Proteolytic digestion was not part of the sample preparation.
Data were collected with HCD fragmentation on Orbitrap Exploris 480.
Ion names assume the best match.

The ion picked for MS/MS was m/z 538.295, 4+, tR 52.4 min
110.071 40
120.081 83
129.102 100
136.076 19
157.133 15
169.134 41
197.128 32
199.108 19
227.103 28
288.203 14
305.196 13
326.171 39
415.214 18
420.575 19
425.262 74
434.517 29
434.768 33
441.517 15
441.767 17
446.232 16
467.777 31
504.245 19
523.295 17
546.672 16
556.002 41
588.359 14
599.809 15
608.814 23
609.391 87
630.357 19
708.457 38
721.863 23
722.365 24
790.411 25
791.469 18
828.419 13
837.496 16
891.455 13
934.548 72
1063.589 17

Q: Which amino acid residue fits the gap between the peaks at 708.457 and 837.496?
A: The gap amounts to 129.039; the matching residue is glutamate (E) at residue mass 129.043.

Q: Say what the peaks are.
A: 110.071 = imm(H); 120.081 = imm(F); 169.134 = internal PV-CO; 197.128 = internal PV; 199.108 = internal TP; 227.103 = internal EP; 288.203 = y(2); 305.196 = y(5)++; 326.171 = internal PVE; 420.575 = y(11)+++; 425.262 = y(3); 446.232 = b(8)++; 467.777 = y(8)++; 504.245 = b(4); 523.295 = y(9)-H2O++; 599.809 = b(11)-H2O++; 608.814 = b(11)++; 630.357 = y(11)++; 708.457 = y(6); 721.863 = b(13)++; 722.365 = b(13)++ iso1; 790.411 = b(7); 837.496 = y(7); 891.455 = b(8); 934.548 = y(8); 1063.589 = y(9)

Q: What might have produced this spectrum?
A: [+42.0106]-AFKDTGKTPVEPEVAIHRI [confident, 99%]

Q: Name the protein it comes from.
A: Small ribosomal subunit protein uS10 (RPS20, P60866, Homo sapiens), residues 2 to 20.

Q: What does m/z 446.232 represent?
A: Assignment for m/z 446.232: b(8)++, i.e. the first 8 residues (AFKDTGKT), charge 2+.

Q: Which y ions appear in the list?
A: y2, y3, y5, y6, y7, y8, y9 and y11.